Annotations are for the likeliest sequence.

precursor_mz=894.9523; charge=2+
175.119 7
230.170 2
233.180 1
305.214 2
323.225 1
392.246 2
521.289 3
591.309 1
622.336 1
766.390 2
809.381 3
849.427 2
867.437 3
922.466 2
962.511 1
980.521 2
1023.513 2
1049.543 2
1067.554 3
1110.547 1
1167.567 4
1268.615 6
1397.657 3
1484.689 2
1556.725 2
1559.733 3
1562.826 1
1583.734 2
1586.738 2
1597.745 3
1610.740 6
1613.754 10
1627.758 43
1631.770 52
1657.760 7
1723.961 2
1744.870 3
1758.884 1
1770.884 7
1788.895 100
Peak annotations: 175.119 (y1); 591.309 (y5); 809.381 (y7); 922.466 (y8); 1023.513 (y9); 1110.547 (y10); 1167.567 (y11); 1268.615 (y12); 1397.657 (y13); 392.246 (b1); 521.289 (b2); 622.336 (b3); 766.390 (b5); 867.437 (b6); 980.521 (b7); 1067.554 (b8); 849.427 (b6-H2O); 962.511 (b7-H2O); 1049.543 (b8-H2O); 1788.895 (precursor); 305.214 (cleaved tag)
Peptide candidates:
- (+304.21)-SETGSTISMSSLER (99%)
Modifications: a TMTpro tag on the N-terminus
Chemical formula: C66[13C]7H126N18[15N]2O29S
Mass error: +0.3 ppm
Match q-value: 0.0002
Protein match: Adhesion G protein-coupled receptor B3 (Adgrb3, D4A831)
Precursor neutral mass: 1787.890 Da
Residues the ladder does not order: S10-E13

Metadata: The sample analysed here came from Rattus norvegicus. Proteolysis was carried out with trypsin. Which instrument? Q Exactive HF.